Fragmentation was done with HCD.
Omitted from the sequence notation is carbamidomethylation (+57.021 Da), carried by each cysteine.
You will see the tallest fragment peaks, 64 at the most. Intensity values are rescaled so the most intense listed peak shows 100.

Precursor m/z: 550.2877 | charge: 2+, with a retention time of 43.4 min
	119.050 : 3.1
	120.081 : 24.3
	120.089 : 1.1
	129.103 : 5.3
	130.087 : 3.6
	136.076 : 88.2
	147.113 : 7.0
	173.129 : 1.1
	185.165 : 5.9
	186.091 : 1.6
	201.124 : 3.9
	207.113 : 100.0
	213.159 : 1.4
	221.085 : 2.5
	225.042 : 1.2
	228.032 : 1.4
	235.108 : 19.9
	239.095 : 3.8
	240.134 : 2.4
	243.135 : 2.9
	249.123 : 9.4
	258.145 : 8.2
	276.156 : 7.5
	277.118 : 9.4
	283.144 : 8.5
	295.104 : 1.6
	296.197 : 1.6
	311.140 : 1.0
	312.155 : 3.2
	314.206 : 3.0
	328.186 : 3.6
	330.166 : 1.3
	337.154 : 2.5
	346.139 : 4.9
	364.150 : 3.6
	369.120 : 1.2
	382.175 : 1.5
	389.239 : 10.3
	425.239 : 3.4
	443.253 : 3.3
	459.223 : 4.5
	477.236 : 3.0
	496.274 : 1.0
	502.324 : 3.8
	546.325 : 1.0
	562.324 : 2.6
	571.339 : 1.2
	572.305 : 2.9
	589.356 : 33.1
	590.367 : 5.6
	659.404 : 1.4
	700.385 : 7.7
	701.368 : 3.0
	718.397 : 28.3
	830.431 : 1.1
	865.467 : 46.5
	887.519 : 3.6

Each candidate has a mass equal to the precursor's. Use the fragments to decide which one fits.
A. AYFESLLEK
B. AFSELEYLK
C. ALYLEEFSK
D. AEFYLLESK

Option A. The b and y ion matches total 9 for A, 1 for B, 1 for C and 2 for D.

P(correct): 99%
Interpreted peaks: 120.081 imm(F), 129.103 y1-H2O, 130.087 y1-NH3, 136.076 imm(Y), 147.113 y1, 173.129 SL-CO internal, 201.124 SL internal, 207.113 a2, 235.108 b2, 243.135 LE internal, 249.123 FE-CO internal, 258.145 y2-H2O, 276.156 y2, 277.118 FE internal, 283.144 YF-CO internal, 296.197 SLL-H2O internal, 311.140 YF internal, 312.155 ESL-H2O internal, 314.206 SLL internal, 330.166 ESL internal, 346.139 FES-H2O internal, 364.150 FES internal, 382.175 b3, 389.239 y3, 443.253 ESLL internal, 477.236 FESL internal, 502.324 y4, 571.339 y5-H2O, 589.356 y5, 700.385 y6-H2O, 701.368 y6-NH3, 718.397 y6, 865.467 y7